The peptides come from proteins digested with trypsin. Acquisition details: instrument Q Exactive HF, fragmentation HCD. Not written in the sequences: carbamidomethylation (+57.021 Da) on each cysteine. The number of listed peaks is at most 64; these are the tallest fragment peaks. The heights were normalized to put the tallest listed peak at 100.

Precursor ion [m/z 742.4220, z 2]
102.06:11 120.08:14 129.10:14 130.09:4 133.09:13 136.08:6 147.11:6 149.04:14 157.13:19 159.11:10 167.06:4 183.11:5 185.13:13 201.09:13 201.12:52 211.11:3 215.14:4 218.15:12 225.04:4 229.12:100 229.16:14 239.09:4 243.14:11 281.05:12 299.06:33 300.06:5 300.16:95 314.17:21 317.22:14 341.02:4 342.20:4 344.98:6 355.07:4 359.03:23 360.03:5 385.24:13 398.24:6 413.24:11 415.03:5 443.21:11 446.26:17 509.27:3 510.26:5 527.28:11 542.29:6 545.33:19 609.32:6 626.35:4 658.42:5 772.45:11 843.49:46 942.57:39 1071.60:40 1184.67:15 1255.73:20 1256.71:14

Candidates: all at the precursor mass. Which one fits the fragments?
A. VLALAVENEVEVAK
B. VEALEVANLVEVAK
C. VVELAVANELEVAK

B, peptide VEALEVANLVEVAK.

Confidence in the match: confident, 99%
Peak assignments: immonium E at 102.06, y1-H2O at 129.10, y1-NH3 at 130.09, y1 at 147.11, AL-CO internal at 157.13, AL internal at 185.13, EA internal at 201.09, a2 at 201.12, b2-H2O at 211.11, LE-CO internal at 215.14, y2 at 218.15, b2 at 229.12, LE internal at 243.14, b3 at 300.16, EAL internal at 314.17, y3 at 317.22, LEV internal at 342.20, a4 at 385.24, VANL internal at 398.24, b4 at 413.24, EALE internal at 443.21, y4 at 446.26, b5 at 542.29, y5 at 545.33, y6 at 658.42, y7 at 772.45, y8 at 843.49, y9 at 942.57, y10 at 1071.60, y11 at 1184.67, y12 at 1255.73